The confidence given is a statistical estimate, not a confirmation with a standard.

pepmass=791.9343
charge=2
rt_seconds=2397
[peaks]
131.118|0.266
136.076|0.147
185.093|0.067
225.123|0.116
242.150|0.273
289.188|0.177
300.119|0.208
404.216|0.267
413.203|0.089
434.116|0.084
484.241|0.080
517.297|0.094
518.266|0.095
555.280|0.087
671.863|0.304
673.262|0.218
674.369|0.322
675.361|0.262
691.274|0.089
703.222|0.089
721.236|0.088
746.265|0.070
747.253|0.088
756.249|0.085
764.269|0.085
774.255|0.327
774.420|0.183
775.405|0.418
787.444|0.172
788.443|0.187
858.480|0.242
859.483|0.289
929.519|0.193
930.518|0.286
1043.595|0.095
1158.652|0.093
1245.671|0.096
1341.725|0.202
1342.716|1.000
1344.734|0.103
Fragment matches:
242.150  b2
858.480  y8
300.119  int. PSD
1341.725  y13
929.519  y9
787.444  y7
225.123  b2-17
518.266  y4
413.203  int. PSDL
555.280  int. PSDLAA
484.241  int. PSDLA
Peptide call: LQPSDLAALGVTNQR (confidence 90%)
Molecular formula: C67H115N21O23; Calculated monoisotopic mass: 1581.8475 Da; Backbone bonds with an ion: 5 of 14; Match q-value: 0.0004; Precursor neutral mass: 1581.854 Da

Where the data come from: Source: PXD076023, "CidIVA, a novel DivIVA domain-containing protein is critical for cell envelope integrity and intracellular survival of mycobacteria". The sample: organism: Mycobacterium smegmatis; material: cell lysate immunoprecipitate; treatment: anti-FLAG pull-down; time: 12 h growth. The proteins were cleaved with trypsin. Which instrument and fragmentation? orbitrap and HCD.